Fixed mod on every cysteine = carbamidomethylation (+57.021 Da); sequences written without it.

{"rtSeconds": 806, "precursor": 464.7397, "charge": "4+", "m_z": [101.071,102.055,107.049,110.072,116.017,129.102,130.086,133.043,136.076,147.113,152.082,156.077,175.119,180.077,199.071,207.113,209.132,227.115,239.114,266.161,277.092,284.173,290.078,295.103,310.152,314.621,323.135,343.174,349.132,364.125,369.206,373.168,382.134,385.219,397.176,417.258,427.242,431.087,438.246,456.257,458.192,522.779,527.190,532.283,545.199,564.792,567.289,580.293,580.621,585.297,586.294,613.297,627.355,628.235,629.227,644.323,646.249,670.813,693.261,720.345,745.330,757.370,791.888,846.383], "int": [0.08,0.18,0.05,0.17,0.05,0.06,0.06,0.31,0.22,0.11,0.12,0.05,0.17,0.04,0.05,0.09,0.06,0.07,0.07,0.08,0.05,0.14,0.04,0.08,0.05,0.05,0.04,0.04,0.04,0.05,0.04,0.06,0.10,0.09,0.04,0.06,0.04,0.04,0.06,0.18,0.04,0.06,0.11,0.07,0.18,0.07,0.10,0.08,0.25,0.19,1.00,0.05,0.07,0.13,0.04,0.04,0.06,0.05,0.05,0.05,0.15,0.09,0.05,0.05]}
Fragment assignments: 101.071 immonium Q | 102.055 immonium E | 175.119 y1 | 209.132 y3^2 | 385.219 internal LRN[+0.9840] | 417.258 y3 | 522.779 y8^2 | 532.283 y4 | 586.294 y14^3 | 644.323 y10^2 | 720.345 b12^2 | 757.370 y12^2
Rank 1: VSRPENEQLRN[+0.9840]DNKR
Certainty: 0.75
Next best: VSRPENEQ[+0.9840]LRNDNKR (prob. 0.20)
These differ only in where the modification sits.
Protein match: Protein LSM14 homolog A (LSM14A, Q8ND56)
Taxon: Homo sapiens
Observed mass: 1854.930 Da

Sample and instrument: Biological source: Homo sapiens. Experimental condition: tag: FLAG. Protease: trypsin. The experiment used HCD for fragmentation.